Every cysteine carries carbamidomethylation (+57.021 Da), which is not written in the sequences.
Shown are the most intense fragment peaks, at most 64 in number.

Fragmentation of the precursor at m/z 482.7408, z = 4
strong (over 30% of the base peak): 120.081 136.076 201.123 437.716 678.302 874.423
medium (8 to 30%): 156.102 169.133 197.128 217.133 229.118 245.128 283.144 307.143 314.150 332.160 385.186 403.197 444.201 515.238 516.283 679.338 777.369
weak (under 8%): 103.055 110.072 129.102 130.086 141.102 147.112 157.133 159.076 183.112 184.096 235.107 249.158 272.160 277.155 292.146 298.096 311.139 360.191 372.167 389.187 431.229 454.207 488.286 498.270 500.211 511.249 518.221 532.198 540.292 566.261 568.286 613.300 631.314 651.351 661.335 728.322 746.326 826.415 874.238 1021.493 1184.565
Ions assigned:
  147.112 y1 +K
  307.143 y2 +C
  444.201 y3 +H
  515.238 y4 +A
  678.302 y5 +Y
  777.369 y6 +V
  389.187 y6²⁺
  874.423 y7 +P
  437.716 y7²⁺
  292.146 y7³⁺
  1021.493 y8 +F
  511.249 y8²⁺
  1184.565 y9 +Y
  229.118 b2 +DI
  631.314 b6
  129.102 y1-H2O
  130.086 y1-NH3
  613.300 b6-H2O
  201.123 a2
  159.076 SA internal
  169.133 PV-CO internal
  197.128 PV internal
  217.133 PF-CO internal
  235.107 FS internal
  245.128 PF internal
  249.158 IY-CO internal
  272.160 SAI internal
  277.155 IY internal
  283.144 YF-CO internal
  298.096 HC internal
  311.139 YF internal
  314.150 PFS-H2O internal
  332.160 PFS internal
  360.191 PVY internal
  372.167 YAH internal
  403.197 PFSA internal
  431.229 PVYA internal
  516.283 PFSAI internal
  532.198 YAHC internal
  568.286 PVYAH internal
  728.322 PVYAHC internal
  110.072 H immonium
  120.081 F immonium
  136.076 Y immonium
What it could be:
- DIPFSAIYFPVYAHCK [firm, 99%]
Monoisotopic mass: 1926.9338 Da; Mass error: +0.1 ppm; Explained intensity: 88%

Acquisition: The origin of the sample is Mus musculus. The sample: genotype: wild type; material: forebrain; extract: integral membrane fraction (carbonate-extracted); time: adult. Protein cleavage by trypsin.